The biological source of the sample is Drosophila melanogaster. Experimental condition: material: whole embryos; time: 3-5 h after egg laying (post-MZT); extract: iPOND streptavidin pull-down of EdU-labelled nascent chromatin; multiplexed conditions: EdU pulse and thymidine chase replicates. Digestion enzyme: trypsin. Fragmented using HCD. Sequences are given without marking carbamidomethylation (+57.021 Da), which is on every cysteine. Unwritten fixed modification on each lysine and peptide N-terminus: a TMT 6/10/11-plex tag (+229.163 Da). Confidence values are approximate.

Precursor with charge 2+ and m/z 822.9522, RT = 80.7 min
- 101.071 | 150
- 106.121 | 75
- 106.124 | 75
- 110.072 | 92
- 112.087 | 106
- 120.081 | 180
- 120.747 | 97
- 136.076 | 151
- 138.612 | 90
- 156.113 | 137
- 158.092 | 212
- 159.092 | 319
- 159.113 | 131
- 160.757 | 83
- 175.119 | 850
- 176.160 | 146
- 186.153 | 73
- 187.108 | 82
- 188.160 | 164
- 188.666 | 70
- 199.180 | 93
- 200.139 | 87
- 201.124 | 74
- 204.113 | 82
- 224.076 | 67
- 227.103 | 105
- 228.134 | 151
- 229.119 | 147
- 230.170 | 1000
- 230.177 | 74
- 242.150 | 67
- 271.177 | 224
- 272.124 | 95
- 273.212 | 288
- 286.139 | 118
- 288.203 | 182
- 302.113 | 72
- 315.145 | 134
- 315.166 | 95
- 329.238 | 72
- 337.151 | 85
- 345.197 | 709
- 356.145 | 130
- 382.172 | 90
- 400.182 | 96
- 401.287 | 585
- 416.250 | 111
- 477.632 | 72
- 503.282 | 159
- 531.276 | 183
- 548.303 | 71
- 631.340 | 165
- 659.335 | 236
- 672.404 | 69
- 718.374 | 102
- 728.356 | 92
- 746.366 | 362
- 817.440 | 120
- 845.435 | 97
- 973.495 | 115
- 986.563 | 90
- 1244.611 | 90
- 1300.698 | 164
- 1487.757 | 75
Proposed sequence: DWQSVQVGDIIR
Assignment confidence: 0.99
Modified residues: only the fixed ones | Elemental formula: C70[13C]4H118N19[15N]O22 | Monoisotopic mass: 1643.8834 Da | Precursor error: +3.9 ppm | Explained intensity: 72% | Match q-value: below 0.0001 | Residues whose order the peaks leave open: V7-D9
Assigned peaks: {"whole tag": 230.17, "y1": 175.12, "b1": 345.20, "y3": 401.29, "b4": 746.37, "imm W": 159.09, "b3": 659.34, "y2-NH3": 271.18, "y1-NH3": 158.09, "b2": 531.28, "y2": 288.20, "a3": 631.34, "y11": 1300.70, "a2": 503.28, "internal VQ": 228.13, "imm Q": 101.07, "internal DI": 229.12, "internal WQ": 315.15, "internal SV-CO": 159.11, "a5": 817.44, "internal GDI": 286.14, "b6": 973.50, "imm R-NH3": 112.09, "a4": 718.37, "b5": 845.44, "internal QVGD": 400.18, "internal QSV": 315.17, "internal VGD": 272.12, "b4-H2O": 728.36, "y9": 986.56, "b9": 1244.61, "internal VQ-CO": 200.14, "internal SV": 187.11, "internal DI-CO": 201.12, "y6": 672.40}